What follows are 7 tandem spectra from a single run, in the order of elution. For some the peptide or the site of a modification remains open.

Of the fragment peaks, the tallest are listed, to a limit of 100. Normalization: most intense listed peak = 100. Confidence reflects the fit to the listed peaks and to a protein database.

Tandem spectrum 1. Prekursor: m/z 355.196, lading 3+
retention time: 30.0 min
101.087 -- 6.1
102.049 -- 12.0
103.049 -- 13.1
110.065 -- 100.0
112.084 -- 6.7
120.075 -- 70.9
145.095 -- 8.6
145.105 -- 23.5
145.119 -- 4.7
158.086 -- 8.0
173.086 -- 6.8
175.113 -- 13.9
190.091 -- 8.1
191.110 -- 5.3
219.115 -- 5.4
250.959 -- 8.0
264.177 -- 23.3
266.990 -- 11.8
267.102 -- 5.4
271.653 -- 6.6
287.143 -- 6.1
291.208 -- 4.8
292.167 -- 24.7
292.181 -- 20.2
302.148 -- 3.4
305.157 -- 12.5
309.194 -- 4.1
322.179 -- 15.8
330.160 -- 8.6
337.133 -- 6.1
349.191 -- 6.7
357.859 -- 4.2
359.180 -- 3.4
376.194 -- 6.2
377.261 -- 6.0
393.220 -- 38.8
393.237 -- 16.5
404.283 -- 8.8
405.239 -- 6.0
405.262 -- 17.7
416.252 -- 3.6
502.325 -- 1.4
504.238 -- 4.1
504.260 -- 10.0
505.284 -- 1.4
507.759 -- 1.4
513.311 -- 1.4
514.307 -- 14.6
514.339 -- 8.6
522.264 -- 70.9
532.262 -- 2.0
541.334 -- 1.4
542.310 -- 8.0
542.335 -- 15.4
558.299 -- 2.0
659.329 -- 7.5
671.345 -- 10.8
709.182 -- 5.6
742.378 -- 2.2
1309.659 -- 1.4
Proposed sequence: [iTRAQ4plex]-FIHEAFR (uncertain)
What each peak is: a1 264.177, b1 292.181, y2-NH3 305.157, y2 322.179, y5^2 330.160, precursor-H2O^3 349.191, y3-NH3 376.194, a2 377.261, y3 393.220, b2 405.262, y4-H2O 504.260, y4 522.264, b3 542.310, y5 659.329

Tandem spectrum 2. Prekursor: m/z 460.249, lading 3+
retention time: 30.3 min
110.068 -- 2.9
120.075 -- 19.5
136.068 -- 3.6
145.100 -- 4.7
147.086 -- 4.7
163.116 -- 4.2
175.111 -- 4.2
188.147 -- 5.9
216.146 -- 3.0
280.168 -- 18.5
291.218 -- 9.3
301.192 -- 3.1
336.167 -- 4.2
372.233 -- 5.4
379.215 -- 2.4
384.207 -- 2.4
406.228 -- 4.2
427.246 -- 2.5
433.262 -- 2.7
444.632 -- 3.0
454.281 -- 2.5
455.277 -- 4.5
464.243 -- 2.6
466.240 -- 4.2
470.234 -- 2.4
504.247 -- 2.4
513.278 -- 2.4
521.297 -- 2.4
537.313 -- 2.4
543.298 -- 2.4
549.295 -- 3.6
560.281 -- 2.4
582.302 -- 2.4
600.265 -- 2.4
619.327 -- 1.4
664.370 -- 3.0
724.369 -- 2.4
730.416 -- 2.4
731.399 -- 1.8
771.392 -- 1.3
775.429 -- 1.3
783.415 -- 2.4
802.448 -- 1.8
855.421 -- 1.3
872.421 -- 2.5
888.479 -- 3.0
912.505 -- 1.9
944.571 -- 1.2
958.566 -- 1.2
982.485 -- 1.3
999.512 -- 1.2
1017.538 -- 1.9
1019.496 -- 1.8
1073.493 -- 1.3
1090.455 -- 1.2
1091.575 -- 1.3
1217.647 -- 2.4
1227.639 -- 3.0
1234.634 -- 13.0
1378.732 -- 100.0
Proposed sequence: no reliable match

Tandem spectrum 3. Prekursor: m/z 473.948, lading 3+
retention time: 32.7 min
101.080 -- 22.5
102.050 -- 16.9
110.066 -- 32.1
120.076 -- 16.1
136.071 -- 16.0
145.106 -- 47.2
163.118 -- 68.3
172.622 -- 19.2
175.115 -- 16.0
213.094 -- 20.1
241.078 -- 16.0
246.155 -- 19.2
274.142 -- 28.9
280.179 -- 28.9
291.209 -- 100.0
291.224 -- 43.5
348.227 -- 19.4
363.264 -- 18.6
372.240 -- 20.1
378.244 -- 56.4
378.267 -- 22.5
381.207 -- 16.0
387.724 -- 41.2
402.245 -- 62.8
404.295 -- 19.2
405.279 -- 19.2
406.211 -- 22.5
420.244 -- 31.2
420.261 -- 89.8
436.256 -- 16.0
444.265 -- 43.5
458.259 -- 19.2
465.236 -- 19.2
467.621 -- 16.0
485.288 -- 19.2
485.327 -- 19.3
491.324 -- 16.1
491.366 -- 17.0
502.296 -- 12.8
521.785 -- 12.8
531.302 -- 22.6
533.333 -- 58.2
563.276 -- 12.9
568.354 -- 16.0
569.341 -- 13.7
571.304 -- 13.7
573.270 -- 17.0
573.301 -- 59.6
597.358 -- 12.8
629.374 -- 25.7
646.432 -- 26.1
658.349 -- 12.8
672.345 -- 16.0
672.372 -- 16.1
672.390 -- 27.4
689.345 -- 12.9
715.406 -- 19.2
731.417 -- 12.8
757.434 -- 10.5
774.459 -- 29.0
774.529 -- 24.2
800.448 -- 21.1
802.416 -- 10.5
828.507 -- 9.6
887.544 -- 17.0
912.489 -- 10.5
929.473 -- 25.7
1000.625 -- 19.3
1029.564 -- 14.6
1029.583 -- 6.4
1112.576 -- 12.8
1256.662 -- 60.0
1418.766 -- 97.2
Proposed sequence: none found

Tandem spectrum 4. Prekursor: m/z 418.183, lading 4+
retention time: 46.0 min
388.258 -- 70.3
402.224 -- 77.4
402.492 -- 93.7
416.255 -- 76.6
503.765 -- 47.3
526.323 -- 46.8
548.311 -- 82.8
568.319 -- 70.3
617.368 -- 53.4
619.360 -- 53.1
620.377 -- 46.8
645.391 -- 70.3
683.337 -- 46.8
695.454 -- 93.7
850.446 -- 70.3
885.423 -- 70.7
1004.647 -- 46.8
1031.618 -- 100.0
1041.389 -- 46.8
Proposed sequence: [Acetyl]-STNNYYSSASSSGFR (uncertain)
What each peak is: y9 885.423

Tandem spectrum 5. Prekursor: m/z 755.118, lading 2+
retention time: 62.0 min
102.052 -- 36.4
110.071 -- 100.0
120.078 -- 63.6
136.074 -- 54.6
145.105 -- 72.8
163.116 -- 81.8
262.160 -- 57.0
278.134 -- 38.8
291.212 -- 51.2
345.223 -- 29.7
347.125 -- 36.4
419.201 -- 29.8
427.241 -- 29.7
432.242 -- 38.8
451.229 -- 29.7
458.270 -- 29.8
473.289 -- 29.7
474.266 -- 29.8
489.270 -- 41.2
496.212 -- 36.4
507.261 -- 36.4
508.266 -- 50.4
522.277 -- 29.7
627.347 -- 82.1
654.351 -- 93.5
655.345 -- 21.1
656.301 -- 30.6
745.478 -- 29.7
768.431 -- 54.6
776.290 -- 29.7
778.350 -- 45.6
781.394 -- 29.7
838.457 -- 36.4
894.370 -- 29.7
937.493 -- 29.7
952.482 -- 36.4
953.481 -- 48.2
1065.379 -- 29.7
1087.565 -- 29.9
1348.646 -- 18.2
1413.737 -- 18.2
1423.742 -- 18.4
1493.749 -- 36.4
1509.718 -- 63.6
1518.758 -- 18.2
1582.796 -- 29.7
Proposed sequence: none found

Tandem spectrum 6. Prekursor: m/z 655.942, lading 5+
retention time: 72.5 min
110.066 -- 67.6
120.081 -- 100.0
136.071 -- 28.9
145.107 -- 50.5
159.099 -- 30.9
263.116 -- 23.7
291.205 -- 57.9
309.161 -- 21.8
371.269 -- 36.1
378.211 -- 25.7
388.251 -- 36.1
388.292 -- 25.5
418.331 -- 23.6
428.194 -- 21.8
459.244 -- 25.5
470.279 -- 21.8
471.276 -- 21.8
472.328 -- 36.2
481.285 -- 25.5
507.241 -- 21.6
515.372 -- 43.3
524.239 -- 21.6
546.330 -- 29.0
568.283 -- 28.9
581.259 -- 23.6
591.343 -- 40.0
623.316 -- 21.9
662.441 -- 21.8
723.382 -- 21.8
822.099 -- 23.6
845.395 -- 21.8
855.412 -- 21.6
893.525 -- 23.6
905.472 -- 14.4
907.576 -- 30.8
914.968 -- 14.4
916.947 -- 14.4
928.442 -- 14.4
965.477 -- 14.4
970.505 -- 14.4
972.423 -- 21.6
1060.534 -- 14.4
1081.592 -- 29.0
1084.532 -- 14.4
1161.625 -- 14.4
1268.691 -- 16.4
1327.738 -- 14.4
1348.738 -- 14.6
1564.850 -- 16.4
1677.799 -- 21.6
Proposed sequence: no reliable match

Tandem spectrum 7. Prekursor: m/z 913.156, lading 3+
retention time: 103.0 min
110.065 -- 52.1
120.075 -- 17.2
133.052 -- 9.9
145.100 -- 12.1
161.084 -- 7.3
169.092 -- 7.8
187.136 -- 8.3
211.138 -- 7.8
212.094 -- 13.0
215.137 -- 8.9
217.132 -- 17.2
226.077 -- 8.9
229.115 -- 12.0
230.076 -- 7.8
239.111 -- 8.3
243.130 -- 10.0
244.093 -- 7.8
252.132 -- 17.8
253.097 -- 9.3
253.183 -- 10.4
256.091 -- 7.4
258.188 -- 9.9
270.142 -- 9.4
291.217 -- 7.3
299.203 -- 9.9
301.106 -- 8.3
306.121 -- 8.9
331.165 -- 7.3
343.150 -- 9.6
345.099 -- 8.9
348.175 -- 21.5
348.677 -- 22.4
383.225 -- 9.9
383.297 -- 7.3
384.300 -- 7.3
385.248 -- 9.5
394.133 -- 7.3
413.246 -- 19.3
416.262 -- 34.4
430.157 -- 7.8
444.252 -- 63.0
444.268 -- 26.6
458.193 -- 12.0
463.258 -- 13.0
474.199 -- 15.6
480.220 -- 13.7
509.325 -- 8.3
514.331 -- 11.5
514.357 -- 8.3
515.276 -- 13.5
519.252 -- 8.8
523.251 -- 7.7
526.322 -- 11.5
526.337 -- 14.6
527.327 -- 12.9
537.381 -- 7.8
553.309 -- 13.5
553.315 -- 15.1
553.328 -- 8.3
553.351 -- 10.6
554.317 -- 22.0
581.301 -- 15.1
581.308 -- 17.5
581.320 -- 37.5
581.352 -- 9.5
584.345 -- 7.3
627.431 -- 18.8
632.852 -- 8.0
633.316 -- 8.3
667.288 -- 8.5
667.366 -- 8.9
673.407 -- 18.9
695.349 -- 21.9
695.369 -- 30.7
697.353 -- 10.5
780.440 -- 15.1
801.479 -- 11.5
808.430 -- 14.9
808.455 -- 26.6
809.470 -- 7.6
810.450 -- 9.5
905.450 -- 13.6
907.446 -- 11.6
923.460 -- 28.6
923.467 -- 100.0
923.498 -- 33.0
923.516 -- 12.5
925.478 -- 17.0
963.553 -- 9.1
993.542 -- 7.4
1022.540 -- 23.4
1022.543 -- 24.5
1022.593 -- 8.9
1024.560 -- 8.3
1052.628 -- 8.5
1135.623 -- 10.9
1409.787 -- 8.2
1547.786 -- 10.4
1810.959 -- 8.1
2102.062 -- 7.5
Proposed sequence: no confident match

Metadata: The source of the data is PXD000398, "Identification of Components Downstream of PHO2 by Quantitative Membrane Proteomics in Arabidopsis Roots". Species of origin: Arabidopsis thaliana. Experimental condition: material: root; fraction: SCX fraction 48. Digestion enzyme: trypsin. Tandem mass spectra were obtained on TripleTOF 5600.